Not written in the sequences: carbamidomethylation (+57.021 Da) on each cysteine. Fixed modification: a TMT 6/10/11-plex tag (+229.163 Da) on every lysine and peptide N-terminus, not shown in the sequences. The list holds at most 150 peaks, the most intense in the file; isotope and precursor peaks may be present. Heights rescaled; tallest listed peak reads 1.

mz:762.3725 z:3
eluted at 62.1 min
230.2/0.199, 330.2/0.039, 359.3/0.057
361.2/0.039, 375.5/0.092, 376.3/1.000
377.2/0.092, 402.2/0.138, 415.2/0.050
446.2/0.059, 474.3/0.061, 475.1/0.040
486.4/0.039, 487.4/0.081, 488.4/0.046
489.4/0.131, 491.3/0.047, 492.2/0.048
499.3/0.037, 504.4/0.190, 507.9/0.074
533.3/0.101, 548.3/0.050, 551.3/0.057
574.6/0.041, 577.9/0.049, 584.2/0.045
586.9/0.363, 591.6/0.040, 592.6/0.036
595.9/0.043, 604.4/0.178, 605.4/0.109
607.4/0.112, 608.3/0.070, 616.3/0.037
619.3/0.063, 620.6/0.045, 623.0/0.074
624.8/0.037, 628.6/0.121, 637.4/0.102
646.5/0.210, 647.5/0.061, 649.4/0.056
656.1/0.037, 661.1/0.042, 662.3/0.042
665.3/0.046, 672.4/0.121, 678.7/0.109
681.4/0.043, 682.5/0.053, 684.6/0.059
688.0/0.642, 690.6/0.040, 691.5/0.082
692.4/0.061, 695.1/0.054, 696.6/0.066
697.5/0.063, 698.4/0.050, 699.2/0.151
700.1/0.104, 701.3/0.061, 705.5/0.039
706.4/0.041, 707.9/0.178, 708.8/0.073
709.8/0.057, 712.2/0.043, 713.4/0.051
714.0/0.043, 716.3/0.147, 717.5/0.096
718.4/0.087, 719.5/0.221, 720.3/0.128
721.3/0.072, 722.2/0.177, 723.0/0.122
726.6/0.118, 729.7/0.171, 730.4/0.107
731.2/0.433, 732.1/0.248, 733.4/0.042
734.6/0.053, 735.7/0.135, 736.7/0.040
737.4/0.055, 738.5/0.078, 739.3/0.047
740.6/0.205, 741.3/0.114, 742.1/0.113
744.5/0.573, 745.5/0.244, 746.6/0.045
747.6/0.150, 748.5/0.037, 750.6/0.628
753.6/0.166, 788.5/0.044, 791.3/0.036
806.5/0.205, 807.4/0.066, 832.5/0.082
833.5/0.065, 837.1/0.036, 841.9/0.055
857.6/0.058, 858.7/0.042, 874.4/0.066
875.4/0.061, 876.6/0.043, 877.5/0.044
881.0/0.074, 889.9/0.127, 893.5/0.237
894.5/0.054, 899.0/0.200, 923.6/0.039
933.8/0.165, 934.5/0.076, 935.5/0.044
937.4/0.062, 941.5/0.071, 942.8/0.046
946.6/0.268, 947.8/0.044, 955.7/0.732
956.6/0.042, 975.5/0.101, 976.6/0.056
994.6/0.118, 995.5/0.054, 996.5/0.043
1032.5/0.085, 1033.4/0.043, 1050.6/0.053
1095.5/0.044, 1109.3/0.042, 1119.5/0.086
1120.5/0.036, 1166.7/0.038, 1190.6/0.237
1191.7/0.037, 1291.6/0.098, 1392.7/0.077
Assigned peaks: 376.3 = y1 +K, 489.4 = y2 +I, 604.4 = y3 +D, 719.5 = y4 +D, 806.5 = y5 +S, 893.5 = y6 +S, 994.6 = y7 +T, 1095.5 = y8 +T, 1166.7 = y9 +A, 706.4 = y12(2+) +TGS, 446.2 = b2 +ES, 672.4 = b4 +PE, 874.4 = b6 +SD, 975.5 = b7 +T, 1032.5 = b8 +G, 1119.5 = b9 +S, 1190.6 = b10 +A, 1291.6 = b11 +T, 646.5 = b11(2+), 1392.7 = b12 +T, 740.6 = b13(2+) +S, 899.0 = b16(2+) +SDD, 955.7 = b17(2+) +I, 788.5 = y5-H2O, 741.3 = b5-H2O, 586.9 = b10-H2O(2+), 637.4 = b11-H2O(2+), 688.0 = b12-H2O(2+), 731.2 = b13-H2O(2+), 832.5 = b15-H2O(2+), 889.9 = b16-H2O(2+), 946.6 = b17-H2O(2+), 377.2 = y1 iso1, 720.3 = y4 iso1, 894.5 = y6 iso1, 995.5 = y7 iso1, 1033.4 = b8 iso1, 1120.5 = b9 iso1, 1191.7 = b10 iso1
Proposed sequence: ESPESDTGSATTSSDDIK
Certainty: almost certain, 99%
Also possible: none
Elemental formula: C87[13C]8H155N21[15N]2O41
Calculated monoisotopic mass: 2284.0960 Da
Error: -0.1 ppm
Matched intensity: 43%
Order not fixed by the main ion series: E1-S2, P3-E4, S5-D6

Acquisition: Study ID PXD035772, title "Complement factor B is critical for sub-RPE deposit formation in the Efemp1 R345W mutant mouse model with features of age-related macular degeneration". Taxon: Mus musculus. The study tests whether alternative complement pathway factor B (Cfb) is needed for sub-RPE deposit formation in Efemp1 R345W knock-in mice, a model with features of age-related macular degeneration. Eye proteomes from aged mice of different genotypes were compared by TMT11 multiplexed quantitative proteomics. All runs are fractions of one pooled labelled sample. Digestion: trypsin. Fragment spectra were generated by CID and measured on Orbitrap Fusion Lumos. Fragment m/z values are accurate only to about 0.5.